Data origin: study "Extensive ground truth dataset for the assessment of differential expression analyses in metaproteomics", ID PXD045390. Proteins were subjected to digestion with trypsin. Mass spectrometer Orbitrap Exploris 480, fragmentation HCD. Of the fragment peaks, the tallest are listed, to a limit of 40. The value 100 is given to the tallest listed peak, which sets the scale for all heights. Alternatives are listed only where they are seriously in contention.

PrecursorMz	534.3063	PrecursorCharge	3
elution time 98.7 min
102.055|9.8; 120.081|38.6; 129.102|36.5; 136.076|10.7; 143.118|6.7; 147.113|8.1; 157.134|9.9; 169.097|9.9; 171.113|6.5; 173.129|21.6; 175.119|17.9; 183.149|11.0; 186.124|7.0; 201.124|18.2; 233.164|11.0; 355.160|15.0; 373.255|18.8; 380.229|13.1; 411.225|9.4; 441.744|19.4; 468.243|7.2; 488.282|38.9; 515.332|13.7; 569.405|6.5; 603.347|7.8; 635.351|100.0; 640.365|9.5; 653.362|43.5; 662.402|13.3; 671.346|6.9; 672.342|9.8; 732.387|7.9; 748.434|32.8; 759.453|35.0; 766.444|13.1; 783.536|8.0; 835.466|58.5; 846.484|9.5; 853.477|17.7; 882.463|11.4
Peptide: LGKPAADISLFDVVR (confidence 99%)
Theoretical neutral mass: 1599.8984 Da; Explained intensity: 63%; Bonds covered: 8 of 14; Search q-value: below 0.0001; Neutral mass: 1599.897 Da
Identified fragments: 120.081 (imm(F)); 143.118 (a_2); 169.097 (int PA); 171.113 (b_2); 173.129 (int IS-28); 175.119 (y_1); 186.124 (int GK); 201.124 (int IS); 355.160 (int PAAD); 373.255 (y_3); 468.243 (int PAADI); 488.282 (y_4); 635.351 (y_5); 653.362 (b_7); 748.434 (y_6); 766.444 (b_8); 835.466 (y_7); 853.477 (b_9)
Apparently also in the isolation window: TKPALELSPFQLVR (3+, m/z 533.65): 515.332 (y_4); 640.365 (b_6); 662.402 (y_5); 759.453 (y_6); 846.484 (y_7)